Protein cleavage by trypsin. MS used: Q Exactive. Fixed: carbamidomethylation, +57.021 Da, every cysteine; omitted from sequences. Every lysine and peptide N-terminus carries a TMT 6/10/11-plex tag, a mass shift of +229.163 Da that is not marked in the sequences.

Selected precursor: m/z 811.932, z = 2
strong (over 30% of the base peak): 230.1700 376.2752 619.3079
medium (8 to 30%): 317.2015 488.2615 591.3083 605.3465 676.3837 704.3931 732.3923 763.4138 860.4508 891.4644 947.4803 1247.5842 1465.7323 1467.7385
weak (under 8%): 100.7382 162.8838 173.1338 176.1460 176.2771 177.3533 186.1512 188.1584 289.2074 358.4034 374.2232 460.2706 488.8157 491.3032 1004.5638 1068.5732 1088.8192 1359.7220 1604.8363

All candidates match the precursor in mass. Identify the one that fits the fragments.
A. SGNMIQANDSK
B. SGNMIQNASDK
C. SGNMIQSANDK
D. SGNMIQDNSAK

Candidate C, SGNMIQSANDK. Count of matched b and y ions: 11 for A, 12 for B, 15 for C and 11 for D.

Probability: 99%
Fragment annotation:
230.1700  whole tag
289.2074  a1
317.2015  b1
374.2232  b2
376.2752  y1
460.2706  a3
488.2615  b3
491.3032  y2
591.3083  a4
605.3465  y3
619.3079  b4
676.3837  y4
704.3931  a5
732.3923  b5
763.4138  y5
860.4508  b6
891.4644  y6
947.4803  b7
1004.5638  y7
1247.5842  b10